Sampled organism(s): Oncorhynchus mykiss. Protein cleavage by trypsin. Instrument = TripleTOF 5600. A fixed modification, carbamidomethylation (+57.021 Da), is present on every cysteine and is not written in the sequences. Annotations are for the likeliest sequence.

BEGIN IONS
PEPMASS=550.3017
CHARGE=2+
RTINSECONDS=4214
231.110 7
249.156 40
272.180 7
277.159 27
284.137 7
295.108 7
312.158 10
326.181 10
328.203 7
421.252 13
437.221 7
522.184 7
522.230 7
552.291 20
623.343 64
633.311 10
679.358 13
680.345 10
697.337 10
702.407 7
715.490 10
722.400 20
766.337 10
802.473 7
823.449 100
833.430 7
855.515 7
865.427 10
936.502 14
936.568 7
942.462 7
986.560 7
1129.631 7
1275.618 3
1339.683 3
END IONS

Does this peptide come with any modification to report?
No modifications to list.

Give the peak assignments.
y3+ +VFR = 421.25 | y4+ +M = 552.29 | y5+ +A = 623.34 | y6+ +V = 722.40 | y7+ +T = 823.45 | b2+ +YL = 277.16 | b6+ = 679.36 | a2+ = 249.16

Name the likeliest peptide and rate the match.
YLTVAMVFR
P(correct): 99%